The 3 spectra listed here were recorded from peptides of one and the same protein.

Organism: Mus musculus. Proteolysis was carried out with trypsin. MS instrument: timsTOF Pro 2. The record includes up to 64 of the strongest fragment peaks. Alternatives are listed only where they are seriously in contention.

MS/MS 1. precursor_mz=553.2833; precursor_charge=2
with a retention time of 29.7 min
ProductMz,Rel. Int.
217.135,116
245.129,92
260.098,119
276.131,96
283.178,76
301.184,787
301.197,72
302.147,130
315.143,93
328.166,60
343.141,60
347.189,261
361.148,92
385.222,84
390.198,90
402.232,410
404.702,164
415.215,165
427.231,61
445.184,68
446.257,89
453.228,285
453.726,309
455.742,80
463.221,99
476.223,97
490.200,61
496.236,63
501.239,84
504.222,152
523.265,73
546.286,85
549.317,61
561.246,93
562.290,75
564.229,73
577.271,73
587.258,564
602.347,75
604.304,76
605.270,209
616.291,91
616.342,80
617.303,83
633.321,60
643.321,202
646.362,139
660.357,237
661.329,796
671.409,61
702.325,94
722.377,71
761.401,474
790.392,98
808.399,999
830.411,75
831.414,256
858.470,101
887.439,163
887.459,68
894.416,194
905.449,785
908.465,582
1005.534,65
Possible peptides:
1. SLPFGW[Oxidation]TPGK: fairly confident
Matched peaks:
internal PF-CO 217.135
internal PF 245.129
y3 301.184
internal PFG 302.147
internal GW[Oxidation]T-H2O 343.141
internal GW[Oxidation]T 361.148
y4 402.232
y7 2+ 404.702
b4-H2O 427.231
y8 2+ 453.228
y8 2+ M+1 453.726
internal PFGW[Oxidation] 504.222
y5 604.304
internal PFGW[Oxidation]T 605.270
y6-H2O 643.321
y6 661.329
internal PFGW[Oxidation]TP 702.325
y7-H2O 790.392
y7 808.399
y8-H2O 887.439
y8 905.449

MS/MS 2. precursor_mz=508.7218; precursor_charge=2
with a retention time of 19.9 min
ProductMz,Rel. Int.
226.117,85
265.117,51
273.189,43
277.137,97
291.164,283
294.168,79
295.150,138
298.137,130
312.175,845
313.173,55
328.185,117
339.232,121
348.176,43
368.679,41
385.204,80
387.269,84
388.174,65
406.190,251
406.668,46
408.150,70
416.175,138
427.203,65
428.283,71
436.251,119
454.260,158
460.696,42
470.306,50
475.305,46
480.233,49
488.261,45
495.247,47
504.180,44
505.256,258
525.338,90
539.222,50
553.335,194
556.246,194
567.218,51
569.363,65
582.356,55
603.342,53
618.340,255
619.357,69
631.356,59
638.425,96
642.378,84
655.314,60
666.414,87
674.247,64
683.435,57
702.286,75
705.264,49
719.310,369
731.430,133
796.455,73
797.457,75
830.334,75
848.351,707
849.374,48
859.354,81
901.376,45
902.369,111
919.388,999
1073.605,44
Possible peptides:
1. PAEYEDHR: confident
Matched peaks:
y2-H2O 294.168
y2-NH3 295.150
b3 298.137
y2 312.175
y3 427.203
y4-NH3 539.222
y4 556.246
y5-NH3 702.286
b6 705.264
y5 719.310
y6-H2O 830.334
y6 848.351
y7-H2O 901.376
y7-NH3 902.369
y7 919.388

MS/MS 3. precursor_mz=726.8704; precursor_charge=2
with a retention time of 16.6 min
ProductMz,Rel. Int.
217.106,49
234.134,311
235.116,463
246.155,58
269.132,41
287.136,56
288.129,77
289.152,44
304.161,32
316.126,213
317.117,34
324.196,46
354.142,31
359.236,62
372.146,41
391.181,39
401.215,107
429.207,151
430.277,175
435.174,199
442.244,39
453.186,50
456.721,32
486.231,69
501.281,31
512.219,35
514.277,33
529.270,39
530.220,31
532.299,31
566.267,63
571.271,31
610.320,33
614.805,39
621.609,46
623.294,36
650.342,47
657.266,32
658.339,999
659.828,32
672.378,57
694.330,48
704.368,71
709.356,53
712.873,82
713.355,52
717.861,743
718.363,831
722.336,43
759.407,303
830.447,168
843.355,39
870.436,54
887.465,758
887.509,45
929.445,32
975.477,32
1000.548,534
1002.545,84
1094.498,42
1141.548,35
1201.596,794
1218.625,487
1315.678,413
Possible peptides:
1. HPW[Dioxidation]LGASNQALAR: fairly confident
Matched peaks:
b2-H2O 217.106
b2 235.116
y2 246.155
internal PW[Dioxidation] 316.126
y3 359.236
b7 2+ 391.181
y4 430.277
b3-H2O 435.174
b3 453.186
internal PW[Dioxidation]LG 486.231
b4 566.267
b5 623.294
y12 2+ 658.339
y6 672.378
b6 694.330
precursor-H2O 2+ 717.861
precursor-NH3 2+ 718.363
y7 759.407
y8 830.447
y9-NH3 870.436
y9 887.465
y10 1000.548
b10 1094.498
y11-NH3 1201.596
y11 1218.625
y12 1315.678

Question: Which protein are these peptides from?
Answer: Eosinophil peroxidase (Epx, P49290).

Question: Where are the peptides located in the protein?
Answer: HPWLGASNQALAR (158-170), PAEYEDHR (173-180), SLPFGWTPGK (181-190).

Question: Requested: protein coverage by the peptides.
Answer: 4% coverage, from 31 of 716 residues.